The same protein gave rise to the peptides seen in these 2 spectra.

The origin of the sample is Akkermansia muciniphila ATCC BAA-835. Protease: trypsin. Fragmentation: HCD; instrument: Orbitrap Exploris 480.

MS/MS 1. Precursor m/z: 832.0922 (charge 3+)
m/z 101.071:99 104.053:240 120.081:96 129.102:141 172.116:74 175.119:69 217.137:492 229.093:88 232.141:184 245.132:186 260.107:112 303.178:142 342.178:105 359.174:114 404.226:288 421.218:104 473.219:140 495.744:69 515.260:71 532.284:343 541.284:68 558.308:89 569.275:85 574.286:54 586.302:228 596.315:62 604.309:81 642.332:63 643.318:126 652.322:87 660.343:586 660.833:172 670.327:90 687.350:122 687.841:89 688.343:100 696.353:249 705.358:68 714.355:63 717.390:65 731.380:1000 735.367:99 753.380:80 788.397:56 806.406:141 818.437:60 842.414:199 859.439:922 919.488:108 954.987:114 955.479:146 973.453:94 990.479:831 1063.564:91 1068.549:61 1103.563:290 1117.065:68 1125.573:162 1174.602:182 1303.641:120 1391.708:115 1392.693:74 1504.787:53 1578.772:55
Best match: MLNNLTTKFQEALMQAQQTAGR
P(correct): 99%
Peak annotations: y7+ 731.380, y8+ 859.439, y9+ 990.479, y6+ 660.343, a2+ 217.137, y5+ 532.284, y10+ 1103.563, y4+ 404.226, b12++ 696.353, imm(M) 104.053, b5+ 586.302, y8-NH3+ 842.414, b2+ 245.132, y2+ 232.141, y11+ 1174.602, b11++ 660.833, y20++ 1125.573, y3+ 303.178, b4+ 473.219, y6-NH3+ 643.318, b6+ 687.350, y12+ 1303.641, b12+ 1391.708, y17++ 954.987, b3+ 359.174, internal MQ 260.107, internal LNN 342.178, y8-H2O++ 421.218, b12-NH3++ isotope 688.343, imm(Q) 101.071, imm(F) 120.081, y9-NH3+ 973.453, b9+ 1063.564, b6-NH3+ 670.327, a5+ 558.308, b12-NH3++ 687.841, internal NN 229.093, y12++ 652.322, b5-NH3+ 569.275, y5-NH3+ 515.260, y1+ 175.119, y9++ 495.744, y20-NH3++ 1117.065, y6-H2O+ 642.332, y7-NH3+ 714.355, b10++ 596.315, y19++ 1068.549, b7+ 788.397, y14+ 1578.772, b13+ 1504.787

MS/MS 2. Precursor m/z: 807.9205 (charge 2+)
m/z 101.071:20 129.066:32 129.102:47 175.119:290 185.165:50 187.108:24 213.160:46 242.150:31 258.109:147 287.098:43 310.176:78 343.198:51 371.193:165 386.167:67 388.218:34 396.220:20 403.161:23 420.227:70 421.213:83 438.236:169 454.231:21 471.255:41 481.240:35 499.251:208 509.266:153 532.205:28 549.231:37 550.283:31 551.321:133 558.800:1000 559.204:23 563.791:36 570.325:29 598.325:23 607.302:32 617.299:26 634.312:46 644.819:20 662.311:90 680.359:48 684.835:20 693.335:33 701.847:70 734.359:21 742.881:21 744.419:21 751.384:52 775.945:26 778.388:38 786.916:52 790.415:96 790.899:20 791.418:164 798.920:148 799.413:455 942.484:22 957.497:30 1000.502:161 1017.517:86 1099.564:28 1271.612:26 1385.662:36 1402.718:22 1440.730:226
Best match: IVNGDVPESMRNKR
P(correct): 99%
Peak annotations: y9++ 558.800, parent-NH3++ 799.413, y1+ 175.119, b13+ 1440.730, b5+ 499.251, y6+ 791.418, y8-NH3+ 1000.502, y8++ 509.266, parent-H2O++ 798.920, y8+ 1017.517, b3-NH3+ 310.176, y12++ 701.847, internal VNGD 386.167, y13++ 751.384, a2+ 185.165, b2+ 213.160, internal NGD 287.098, a5+ 471.255, y12-NH3+ 1385.662, b5-H2O+ 481.240, y12-NH3++ 693.335, y10-H2O++ 607.302, y9-NH3++ 550.283, a6+ 570.325, y9-NH3+ 1099.564, y11-NH3+ 1271.612, b6+ 598.325, y13-NH3++ 742.881, y11++ 644.819

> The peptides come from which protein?
Chaperone protein ClpB (clpB, B2UQD4).

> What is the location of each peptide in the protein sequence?
MLNNLTTKFQEALMQAQQTAGR (1-22), IVNGDVPESMRNKR (222-235).

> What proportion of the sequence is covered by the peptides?
36 out of 860 residues (4%).